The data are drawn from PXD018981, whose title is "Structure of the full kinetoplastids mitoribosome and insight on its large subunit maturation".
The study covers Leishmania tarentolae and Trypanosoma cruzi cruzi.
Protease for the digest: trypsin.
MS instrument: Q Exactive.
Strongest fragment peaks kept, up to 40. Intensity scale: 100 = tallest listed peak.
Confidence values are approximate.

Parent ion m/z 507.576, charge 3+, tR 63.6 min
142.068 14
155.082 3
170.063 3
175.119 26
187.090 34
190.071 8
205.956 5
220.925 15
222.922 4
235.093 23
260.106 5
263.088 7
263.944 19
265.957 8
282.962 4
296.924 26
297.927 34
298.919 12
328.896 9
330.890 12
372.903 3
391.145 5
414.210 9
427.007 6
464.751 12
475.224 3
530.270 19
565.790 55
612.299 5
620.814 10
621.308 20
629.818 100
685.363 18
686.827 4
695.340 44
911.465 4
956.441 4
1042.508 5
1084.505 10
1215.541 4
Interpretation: MMQAMSRPLNADR - 0.99
Formula: C60H105N21O19S3
Theoretical neutral mass: 1519.7058 Da
Matched intensity: 59%
Precursor neutral mass: 1519.706 Da
Order not fixed by the main ion series: S6-R7, P8-L9, N10-D12
Assignments: y11^2 (629.818), y10^2 (565.790), y12^2 (695.340), y1 (175.119), a2 (235.093), y11-NH3^2 (621.308), y9^2 (530.270), y6 (685.363), y8^2 (464.751), y11-H2O^2 (620.814), b2 (263.088), int(MQ) (260.106), y9-NH3 (1042.508), b3 (391.145), y12-NH3^2 (686.827), y8-NH3 (911.465), y4 (475.224)